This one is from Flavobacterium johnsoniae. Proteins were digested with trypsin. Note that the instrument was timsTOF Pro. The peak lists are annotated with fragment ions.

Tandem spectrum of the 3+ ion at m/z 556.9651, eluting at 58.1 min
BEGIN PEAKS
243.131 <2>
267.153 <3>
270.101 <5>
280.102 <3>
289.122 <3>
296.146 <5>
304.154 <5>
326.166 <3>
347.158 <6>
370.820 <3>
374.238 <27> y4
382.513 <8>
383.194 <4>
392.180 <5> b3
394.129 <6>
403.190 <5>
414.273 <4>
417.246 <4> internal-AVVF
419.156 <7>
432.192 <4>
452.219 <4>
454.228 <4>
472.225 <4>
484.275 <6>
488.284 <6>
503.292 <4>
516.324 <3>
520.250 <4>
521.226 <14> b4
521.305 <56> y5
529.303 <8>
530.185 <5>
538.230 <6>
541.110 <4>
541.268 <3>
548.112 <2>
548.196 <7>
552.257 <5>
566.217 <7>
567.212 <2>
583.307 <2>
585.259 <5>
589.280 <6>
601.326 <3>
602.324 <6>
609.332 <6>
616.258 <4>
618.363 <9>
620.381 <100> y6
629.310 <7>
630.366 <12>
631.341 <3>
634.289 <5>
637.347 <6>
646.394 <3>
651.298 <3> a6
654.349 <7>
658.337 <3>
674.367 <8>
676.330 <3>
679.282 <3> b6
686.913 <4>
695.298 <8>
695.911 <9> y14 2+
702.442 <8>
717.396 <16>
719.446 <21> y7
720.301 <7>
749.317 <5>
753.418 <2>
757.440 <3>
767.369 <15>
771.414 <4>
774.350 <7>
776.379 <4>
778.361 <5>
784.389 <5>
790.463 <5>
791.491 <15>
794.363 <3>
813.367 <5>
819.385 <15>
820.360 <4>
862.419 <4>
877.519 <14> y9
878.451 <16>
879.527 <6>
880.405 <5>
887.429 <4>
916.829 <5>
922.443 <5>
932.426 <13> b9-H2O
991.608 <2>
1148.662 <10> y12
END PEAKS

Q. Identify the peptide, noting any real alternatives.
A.
1. DYIETGLSAVVFGLGK | 0.99